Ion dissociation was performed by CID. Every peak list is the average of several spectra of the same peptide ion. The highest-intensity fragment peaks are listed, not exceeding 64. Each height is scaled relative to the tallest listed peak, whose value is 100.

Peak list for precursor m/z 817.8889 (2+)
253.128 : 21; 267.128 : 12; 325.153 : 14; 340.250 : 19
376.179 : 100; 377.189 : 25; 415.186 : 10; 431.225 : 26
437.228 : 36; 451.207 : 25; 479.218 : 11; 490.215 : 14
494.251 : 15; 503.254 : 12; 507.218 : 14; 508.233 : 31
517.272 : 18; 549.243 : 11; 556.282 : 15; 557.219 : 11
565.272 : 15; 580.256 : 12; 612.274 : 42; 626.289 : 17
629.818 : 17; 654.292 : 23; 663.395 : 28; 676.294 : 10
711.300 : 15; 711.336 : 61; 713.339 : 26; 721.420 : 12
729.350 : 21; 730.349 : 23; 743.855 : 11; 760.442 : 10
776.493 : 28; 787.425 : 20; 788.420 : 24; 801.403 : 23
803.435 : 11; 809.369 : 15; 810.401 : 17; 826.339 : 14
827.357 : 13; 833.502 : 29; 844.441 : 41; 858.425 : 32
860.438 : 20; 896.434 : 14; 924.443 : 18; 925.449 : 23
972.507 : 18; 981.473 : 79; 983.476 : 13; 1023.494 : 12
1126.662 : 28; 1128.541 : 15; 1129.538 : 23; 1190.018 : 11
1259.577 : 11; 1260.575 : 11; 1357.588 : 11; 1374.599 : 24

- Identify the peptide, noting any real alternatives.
    FLDMFGNVVMDIPH | confident, 99%

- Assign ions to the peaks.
  376.179 (b3) | 981.473 (y9) | 711.336 (y6) | 612.274 (y5) | 377.189 (b3 M+1) | 1374.599 (y12) | 654.292 (b5) | 253.128 (y2) | 924.443 (b8) | 626.289 (a5) | 810.401 (y7) | 809.369 (precursor-NH3++) | 1128.541 (y10) | 711.300 (b6) | 556.282 (y10-NH3++) | 896.434 (a8) | 507.218 (b4) | 1023.494 (b9) | 1260.575 (y11 M+1) | 1357.588 (y12-NH3) | 1259.577 (y11)

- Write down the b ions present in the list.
  b3, b4, b5, b6, b8 and b9.

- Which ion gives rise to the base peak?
  m/z 376.179 is b3: the first 3 residues (FLD), charge 1+.

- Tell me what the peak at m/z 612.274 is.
  At m/z 612.274 the ion is y5, which denotes the last 5 residues (MDIPH), charge 1+.